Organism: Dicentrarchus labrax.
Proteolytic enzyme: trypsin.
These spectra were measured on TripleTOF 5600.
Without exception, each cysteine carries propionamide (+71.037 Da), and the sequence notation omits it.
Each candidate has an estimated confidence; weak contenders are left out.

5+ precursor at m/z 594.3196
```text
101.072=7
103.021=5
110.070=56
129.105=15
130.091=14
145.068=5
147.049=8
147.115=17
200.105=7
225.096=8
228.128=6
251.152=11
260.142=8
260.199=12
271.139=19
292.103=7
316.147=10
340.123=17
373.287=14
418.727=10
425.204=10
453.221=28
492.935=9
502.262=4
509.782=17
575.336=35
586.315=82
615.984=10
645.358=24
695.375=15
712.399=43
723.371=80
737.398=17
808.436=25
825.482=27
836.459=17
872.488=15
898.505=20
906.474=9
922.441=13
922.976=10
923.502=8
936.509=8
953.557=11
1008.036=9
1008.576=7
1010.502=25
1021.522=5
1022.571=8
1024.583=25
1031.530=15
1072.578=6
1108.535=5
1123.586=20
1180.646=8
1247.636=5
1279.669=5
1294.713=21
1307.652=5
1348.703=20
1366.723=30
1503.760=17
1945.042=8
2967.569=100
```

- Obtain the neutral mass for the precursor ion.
  The m/z less the proton mass (1.00728), all multiplied by 5, is 2966.562 Da.

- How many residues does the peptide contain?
  Residues: 27.

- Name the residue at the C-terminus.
  K, that is, lysine.

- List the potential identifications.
  RINMAHLCIVGSHAVNGVAQIHSDILK (confidence 99%)

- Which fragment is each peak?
  101.07 → Imm-Q
110.07 → Imm-H
147.12 → y1
200.11 → int AQ
251.15 → int HL
260.20 → y2
271.14 → int VNG
340.12 → int HSD
373.29 → y3
418.73 → b7²⁺
575.34 → y5
586.32 → b5
695.38 → y6-NH3
712.40 → y6
723.37 → b6
825.48 → y7
836.46 → b7
922.98 → b17²⁺
936.51 → y8-NH3
953.56 → y8
1008.04 → b19²⁺
1010.50 → b8
1024.58 → y9
1123.59 → b9
1180.65 → y11
1279.67 → b11
1294.71 → y12
1348.70 → b12-H2O
1366.72 → b12
1503.76 → b13
2967.57 → p

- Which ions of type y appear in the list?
  y1, y2, y3, y5, y6, y7, y8, y9, y11 and y12.

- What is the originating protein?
  Alpha-1,4 glucan phosphorylase (A0A8C4DX29), residues 439 to 465 (shared; other genes: 9).

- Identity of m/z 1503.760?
  The ion observed at m/z 1503.760 is b13. It represents the first 13 residues (RINMAHLCIVGSH), charge 1+.